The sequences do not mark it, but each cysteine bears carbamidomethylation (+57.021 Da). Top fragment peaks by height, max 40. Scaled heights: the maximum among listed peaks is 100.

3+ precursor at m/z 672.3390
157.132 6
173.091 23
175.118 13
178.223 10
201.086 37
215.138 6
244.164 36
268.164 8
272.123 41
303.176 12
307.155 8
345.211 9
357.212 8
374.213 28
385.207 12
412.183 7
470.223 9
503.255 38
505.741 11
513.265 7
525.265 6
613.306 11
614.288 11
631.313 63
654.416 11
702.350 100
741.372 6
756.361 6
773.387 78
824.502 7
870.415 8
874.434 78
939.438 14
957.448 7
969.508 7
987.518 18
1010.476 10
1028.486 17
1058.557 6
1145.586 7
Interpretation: AEALQDLESALTAAQEAQR, 0.99
Mods: none
Elemental formula: C83H139N25O33
Calculated mass: 2013.9967 Da
Mass error: -0.8 ppm
Explained intensity: 85%
Bond coverage: 16 of 18
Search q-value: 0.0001
From protein: UPF0182 protein MSMEG_1959/MSMEI_1915 (MSMEG_1959, A0QTT7)
Protein positions: 960-978
Residues whose order the peaks leave open: A1-E2, D6-L7
Identified fragments:
173.091  a2
175.118  y1
201.086  b2
215.138  internal LT
272.123  b3
303.176  y2
307.155  y5-H2O++
357.212  a4
374.213  y3
385.207  b4
503.255  y4
513.265  b5
613.306  y5-H2O
614.288  y5-NH3
631.313  y5
702.350  y6
741.372  b7
756.361  y7-NH3
773.387  y7
870.415  b8
874.434  y8
939.438  b9-H2O
957.448  b9
969.508  y9-H2O
987.518  y9
1010.476  b10-H2O
1028.486  b10
1058.557  y10
1145.586  y11

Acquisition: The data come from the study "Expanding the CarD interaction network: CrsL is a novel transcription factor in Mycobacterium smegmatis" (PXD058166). Organism(s): Mycolicibacterium smegmatis. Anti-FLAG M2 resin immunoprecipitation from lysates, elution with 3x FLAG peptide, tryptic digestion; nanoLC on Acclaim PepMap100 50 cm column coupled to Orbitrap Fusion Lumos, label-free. Experimental condition: material: cells; genotype: ApeB-FLAG; treatment: anhydrotetracycline induction; dose: 10 ng/mL anhydrotetracycline; time: stationary phase (24 h); medium: Middlebrook 7H9 with 0.2% glycerol and 0.05% Tween 80; extract: anti-FLAG immunoprecipitation eluate. Proteins were subjected to digestion with trypsin. Instrument: Orbitrap Fusion Lumos; fragmentation: HCD.